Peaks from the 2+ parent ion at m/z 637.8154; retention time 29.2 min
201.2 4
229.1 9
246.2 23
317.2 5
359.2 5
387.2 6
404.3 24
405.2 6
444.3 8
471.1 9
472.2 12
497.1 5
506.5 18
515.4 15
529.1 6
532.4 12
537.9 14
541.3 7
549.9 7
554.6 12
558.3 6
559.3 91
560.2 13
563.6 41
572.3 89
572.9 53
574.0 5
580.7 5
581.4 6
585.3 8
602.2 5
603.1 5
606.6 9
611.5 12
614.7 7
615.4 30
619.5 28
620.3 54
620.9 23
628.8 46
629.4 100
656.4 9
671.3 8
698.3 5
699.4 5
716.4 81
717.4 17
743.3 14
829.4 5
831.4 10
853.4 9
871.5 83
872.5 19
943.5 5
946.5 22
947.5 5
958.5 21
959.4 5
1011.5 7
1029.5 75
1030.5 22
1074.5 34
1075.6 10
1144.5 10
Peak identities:
246.2 y2 +NL
317.2 y3 +A
404.3 y4 +S
532.4 y5 +Q
716.4 y7 +PS
831.4 y8 +D
946.5 y9 +D
1074.5 y10 +K
537.9 y10^2
201.2 b2 +SL
444.3 b4 +KD
559.3 b5 +D
656.4 b6 +P
743.3 b7 +S
871.5 b8 +Q
958.5 b9 +S
1029.5 b10 +A
515.4 b10^2
572.3 b11^2 +N
229.1 y2-NH3
387.2 y4-NH3
698.3 y7-H2O
699.4 y7-NH3
585.3 y11-H2O^2
541.3 b5-H2O
853.4 b8-H2O
1011.5 b10-H2O
628.8 parent-H2O^2
405.2 y4 13C
560.2 b5 13C
717.4 y7 13C
872.5 b8 13C
947.5 y9 13C
959.4 b9 13C
1030.5 b10 13C
1075.6 y10 13C
Match: SLKDDPSQSANL
Estimated probability: 0.99
Mass error: +1.0 ppm
Cleavages seen: 10 of 11
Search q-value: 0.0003
Source protein: Immunoglobulin G-binding protein A (spa, P38507)
Species: Staphylococcus aureus
Specificity: one end was not made by the enzyme

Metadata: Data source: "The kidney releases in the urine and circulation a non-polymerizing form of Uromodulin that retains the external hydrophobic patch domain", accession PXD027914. The origin of the sample is Homo sapiens. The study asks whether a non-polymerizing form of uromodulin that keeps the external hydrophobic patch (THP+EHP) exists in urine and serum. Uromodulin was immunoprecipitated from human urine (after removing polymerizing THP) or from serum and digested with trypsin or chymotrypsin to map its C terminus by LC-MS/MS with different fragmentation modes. Experimental condition: method: Orbitrap Fusion Lumos, chymotrypsin digest, CID. Enzyme used for proteolysis: chymotrypsin. Ion dissociation was performed by CID. Fragment tolerance: 0.5 m/z.